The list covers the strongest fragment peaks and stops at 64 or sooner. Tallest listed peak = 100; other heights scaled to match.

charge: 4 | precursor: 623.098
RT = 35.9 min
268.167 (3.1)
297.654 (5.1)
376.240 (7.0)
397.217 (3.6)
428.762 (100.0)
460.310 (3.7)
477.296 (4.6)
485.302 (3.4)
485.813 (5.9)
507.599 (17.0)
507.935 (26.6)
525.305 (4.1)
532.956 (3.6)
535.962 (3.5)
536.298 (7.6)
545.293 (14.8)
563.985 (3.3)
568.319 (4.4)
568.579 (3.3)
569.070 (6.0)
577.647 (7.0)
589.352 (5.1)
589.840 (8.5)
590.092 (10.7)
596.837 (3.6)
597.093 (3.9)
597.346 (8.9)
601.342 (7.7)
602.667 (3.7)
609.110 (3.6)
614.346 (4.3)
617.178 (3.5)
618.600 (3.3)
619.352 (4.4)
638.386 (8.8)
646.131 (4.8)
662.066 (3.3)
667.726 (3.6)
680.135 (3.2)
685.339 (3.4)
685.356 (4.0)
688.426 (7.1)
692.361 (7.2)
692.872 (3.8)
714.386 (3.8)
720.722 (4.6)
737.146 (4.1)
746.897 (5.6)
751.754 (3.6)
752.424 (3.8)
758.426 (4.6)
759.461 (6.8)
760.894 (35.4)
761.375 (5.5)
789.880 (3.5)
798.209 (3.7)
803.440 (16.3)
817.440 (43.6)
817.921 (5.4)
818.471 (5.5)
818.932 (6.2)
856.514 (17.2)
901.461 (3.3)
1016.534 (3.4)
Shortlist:
#1 GKEQELLEAARTGHLPAVEKLLS (confidence 0.90)
PTMs: none
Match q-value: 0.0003
Residues the ladder does not order: G1-L6, L7-G13, K20-S23
Peaks accounted for: [(460.310, "y4"), (589.352, "y5 +E"), (688.426, "y6 +V"), (759.461, "y7 +A"), (856.514, "y8 +P"), (428.762, "y8++"), (485.302, "y9++ +L"), (685.356, "b6"), (692.361, "b13++"), (760.894, "b14++ +H"), (507.599, "b14+++"), (817.440, "b15++ +L"), (545.293, "b15+++"), (577.647, "b16+++ +P"), (618.600, "prec-H2O++++"), (268.167, "internal PAV"), (525.305, "internal PAVEK"), (638.386, "internal PAVEKL"), (507.935, "b14+++ M+1")]

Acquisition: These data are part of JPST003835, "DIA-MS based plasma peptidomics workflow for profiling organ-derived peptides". Species: Mus musculus. Conditions of this sample: material: kidney; extract: endogenous peptide extract. The experiment did not involve protease digestion of the sample. Which instrument? timsTOF HT.